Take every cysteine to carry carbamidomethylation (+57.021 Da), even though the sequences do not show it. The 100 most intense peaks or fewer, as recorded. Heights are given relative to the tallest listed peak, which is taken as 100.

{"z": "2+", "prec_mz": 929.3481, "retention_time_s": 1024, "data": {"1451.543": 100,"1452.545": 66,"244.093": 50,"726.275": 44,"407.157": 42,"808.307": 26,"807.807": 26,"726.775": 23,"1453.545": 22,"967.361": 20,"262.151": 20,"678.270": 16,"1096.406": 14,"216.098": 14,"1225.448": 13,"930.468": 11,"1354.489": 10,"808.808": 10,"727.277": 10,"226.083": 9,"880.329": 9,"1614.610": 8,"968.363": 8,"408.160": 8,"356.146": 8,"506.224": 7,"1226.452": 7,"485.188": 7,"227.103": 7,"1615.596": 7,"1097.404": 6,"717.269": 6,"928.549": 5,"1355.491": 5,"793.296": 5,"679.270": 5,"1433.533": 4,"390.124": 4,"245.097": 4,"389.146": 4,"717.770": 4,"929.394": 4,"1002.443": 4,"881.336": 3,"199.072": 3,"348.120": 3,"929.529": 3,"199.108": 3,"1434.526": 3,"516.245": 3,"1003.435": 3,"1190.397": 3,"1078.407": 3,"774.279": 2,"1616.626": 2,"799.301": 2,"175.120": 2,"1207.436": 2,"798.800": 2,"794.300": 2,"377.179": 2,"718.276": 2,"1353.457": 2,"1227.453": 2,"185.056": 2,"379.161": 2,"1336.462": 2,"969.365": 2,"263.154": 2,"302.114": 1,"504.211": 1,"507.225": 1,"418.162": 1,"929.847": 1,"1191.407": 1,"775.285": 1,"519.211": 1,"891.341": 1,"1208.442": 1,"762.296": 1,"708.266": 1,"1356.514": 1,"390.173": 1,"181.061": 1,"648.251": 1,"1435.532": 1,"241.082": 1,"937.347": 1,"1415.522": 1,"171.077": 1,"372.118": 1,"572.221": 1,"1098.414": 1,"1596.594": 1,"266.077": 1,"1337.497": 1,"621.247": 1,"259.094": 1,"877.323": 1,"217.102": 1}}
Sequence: NEYPEEESSDGDEDSR
Estimated confidence: secure, 99%
Mods: none
Molecular formula: C72H104N20O38
Error: -0.2 ppm
Matched intensity: 90%
Backbone bonds with an ion: 14 of 15
Source protein: Probable RNA polymerase II nuclear localization protein SLC7A6OS (SLC7A6OS, Q96CW6)
Measured neutral mass: 1856.682 Da
Fragment annotation: 175.120 -> y1, 199.108 -> internal-PE-CO, 216.098 -> a2, 217.102 -> a2 isotope, 226.083 -> b2-H2O, 227.103 -> internal-PE, 241.082 -> internal-EE-H2O, 244.093 -> b2, 245.097 -> b2 isotope, 259.094 -> internal-EE, 262.151 -> y2, 263.154 -> y2 isotope, 356.146 -> internal-PEE, 377.179 -> y3, 379.161 -> a3, 389.146 -> b3-H2O, 407.157 -> b3, 408.160 -> b3 isotope, 485.188 -> internal-PEEE, 504.211 -> b4, 506.224 -> y4, 507.225 -> y4 isotope, 519.211 -> internal-EYPE, 572.221 -> internal-PEEES, 621.247 -> y5, 678.270 -> y6, 679.270 -> y6 isotope, 717.269 -> y13-H2O^2, 717.770 -> y13-H2O^2 isotope, 718.276 -> y13-H2O^2 2nd isotope, 726.275 -> y13^2, 726.775 -> y13^2 isotope, 727.277 -> y13^2 2nd isotope, 762.296 -> b6, 793.296 -> y7, 794.300 -> y7 isotope, 798.800 -> y14-H2O^2, 799.301 -> y14-NH3^2, 807.807 -> y14^2, 808.307 -> y14^2 isotope, 808.808 -> y14^2 2nd isotope, 880.329 -> y8, 881.336 -> y8 isotope, 891.341 -> b7, 967.361 -> y9, 968.363 -> y9 isotope, 969.365 -> y9 2nd isotope, 1096.406 -> y10, 1097.404 -> y10 isotope, 1098.414 -> y10 2nd isotope, 1207.436 -> y11-H2O, 1208.442 -> y11-H2O isotope, 1225.448 -> y11, 1226.452 -> y11 isotope, 1227.453 -> y11 2nd isotope, 1354.489 -> y12, 1355.491 -> y12 isotope, 1433.533 -> y13-H2O, 1434.526 -> y13-H2O isotope, 1435.532 -> y13-H2O 2nd isotope, 1451.543 -> y13, 1452.545 -> y13 isotope, 1453.545 -> y13 2nd isotope, 1596.594 -> y14-H2O, 1614.610 -> y14

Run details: Species sampled: Homo sapiens. The protease used was trypsin. Precursors were fragmented using HCD.